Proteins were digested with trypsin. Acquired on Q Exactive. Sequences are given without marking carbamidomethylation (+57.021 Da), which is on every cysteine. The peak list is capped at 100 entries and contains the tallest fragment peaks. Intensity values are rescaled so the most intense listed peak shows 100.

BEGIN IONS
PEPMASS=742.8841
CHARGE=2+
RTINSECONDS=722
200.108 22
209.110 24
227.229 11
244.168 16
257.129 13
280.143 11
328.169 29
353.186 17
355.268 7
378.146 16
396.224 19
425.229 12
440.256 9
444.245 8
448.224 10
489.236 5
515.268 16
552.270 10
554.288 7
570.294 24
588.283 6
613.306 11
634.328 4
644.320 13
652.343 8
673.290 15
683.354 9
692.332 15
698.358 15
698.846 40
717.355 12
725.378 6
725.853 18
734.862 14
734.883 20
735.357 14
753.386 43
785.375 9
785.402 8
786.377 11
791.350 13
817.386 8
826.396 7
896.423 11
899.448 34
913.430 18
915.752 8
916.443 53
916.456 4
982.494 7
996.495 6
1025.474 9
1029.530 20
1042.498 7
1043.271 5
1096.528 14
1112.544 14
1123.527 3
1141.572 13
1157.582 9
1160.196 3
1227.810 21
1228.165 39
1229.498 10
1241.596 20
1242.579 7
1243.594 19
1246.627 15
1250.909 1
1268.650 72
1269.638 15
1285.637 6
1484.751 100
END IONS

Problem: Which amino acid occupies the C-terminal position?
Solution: Lysine [K].

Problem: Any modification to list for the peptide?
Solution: No modification to report.

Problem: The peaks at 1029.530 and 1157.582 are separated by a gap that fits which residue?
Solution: It works out to 128.052, which fits glutamine (Q) (residue mass 128.059).

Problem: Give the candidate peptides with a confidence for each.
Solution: AQQQLYTHAAEPK
ID confidence: secure

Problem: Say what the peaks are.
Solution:
  244.168 y2
  444.245 y4
  515.268 y9^2+
  552.270 b5-NH3
  570.294 y10-H2O^2+
  634.328 y6-H2O
  652.343 y6
  698.358 y12-H2O^2+
  698.846 y12-NH3^2+
  753.386 y7
  916.456 y8
  1029.530 y9
  1112.544 b10
  1157.582 y10
  1241.596 b11
  1268.650 y11-NH3
  1285.637 y11
  1484.751 precursor

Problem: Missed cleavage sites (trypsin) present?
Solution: Count: 0.

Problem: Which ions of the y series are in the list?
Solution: y2, y4, y6, y7, y8, y9, y10 and y11.

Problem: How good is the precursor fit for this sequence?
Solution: Calculated m/z 742.8782 implies an error of +7.9 ppm.